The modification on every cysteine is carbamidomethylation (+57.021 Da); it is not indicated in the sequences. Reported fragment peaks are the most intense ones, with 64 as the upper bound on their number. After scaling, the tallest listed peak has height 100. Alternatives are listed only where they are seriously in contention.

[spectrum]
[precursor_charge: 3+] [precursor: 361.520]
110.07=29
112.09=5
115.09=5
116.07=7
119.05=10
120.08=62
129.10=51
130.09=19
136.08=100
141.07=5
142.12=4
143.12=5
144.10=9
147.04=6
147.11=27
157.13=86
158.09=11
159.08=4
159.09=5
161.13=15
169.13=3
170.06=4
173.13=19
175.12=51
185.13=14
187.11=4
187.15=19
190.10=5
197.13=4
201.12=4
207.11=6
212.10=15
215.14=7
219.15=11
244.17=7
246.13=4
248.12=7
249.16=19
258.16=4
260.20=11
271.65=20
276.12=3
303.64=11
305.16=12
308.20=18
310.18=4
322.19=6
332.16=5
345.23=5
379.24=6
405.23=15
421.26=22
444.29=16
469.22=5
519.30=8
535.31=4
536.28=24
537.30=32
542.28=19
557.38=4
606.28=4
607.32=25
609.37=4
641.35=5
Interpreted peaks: immonium H 110.07; immonium R-NH3 112.09; immonium F 120.08; immonium Y 136.08; y1-NH3 158.09; y1 175.12; a2 249.16; y4-CH4SO++ 271.65; y4++ 303.64; y3-CH4SO 405.23; y3 469.22; y4-CH4SO 542.28; y4 606.28; y5-CH4SO 641.35
Call: YLTVHFM[+15.9949]R
Assignment confidence: strong
Elemental formula: C50H75N13O12S; Bonds covered: 3 of 7; From protein: Ubiquitin carboxyl-terminal hydrolase (NCU01919, Q7SH87); Protein positions: 311-318; Taxon: Neurospora crassa; Neutral mass: 1081.538 Da; Stretches of unproven order: Y1-V4, F6-M7

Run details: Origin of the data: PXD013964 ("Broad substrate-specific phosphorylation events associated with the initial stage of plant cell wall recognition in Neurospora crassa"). The sample was sourced from Neurospora crassa. Sample details: strain: FGSC 2489; genotype: wild type; medium: Vogel's salts, pre-grown on 2% sucrose; treatment: D-xylose; dose: 2 mM; time: 2 minute. Proteins were cut into peptides with trypsin. Recorded on Q Exactive.